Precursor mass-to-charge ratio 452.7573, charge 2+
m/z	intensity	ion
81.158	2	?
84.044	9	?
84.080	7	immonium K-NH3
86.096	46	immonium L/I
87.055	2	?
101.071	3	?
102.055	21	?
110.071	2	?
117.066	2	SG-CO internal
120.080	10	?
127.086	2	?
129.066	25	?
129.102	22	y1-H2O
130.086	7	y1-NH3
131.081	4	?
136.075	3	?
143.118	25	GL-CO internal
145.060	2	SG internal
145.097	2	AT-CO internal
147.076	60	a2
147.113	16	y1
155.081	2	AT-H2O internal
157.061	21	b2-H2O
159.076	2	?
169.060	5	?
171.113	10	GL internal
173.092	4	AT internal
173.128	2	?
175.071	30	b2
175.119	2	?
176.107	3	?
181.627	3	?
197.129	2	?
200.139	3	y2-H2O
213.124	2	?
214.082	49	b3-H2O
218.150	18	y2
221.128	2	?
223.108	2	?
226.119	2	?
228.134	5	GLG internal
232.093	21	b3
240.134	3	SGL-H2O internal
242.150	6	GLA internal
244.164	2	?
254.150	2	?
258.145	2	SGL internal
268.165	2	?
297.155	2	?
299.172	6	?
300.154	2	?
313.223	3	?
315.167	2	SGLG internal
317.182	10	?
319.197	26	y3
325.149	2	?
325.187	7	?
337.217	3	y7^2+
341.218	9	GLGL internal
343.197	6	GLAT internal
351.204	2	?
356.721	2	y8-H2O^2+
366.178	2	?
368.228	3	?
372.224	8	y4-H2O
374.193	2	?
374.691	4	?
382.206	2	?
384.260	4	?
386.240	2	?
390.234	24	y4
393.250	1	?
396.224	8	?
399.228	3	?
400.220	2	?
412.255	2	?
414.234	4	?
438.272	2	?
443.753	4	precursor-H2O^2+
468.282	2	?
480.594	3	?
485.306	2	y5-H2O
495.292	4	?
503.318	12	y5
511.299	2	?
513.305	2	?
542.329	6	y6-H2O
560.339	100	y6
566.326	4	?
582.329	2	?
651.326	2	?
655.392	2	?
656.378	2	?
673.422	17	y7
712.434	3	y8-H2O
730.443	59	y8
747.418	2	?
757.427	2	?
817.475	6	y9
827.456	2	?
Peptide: SSGLGLATAK
Certainty: 99%
Monoisotopic mass: 903.5025 Da
Precursor mass error: -2.8 ppm
Bonds covered: 9 of 9
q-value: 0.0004
Precursor neutral mass: 903.500 Da
Order not fixed by the main ion series: none

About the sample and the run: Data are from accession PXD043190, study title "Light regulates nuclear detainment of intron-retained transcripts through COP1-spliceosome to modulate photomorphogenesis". The biological source of the sample is Arabidopsis thaliana. Experimental condition: genotype: DCS2 overexpression (YFP tag); treatment: immunoprecipitation bait DCS2 (YFP tag). The enzyme used for digestion was trypsin. Spectra were acquired by HCD fragmentation; the instrument was Orbitrap Fusion.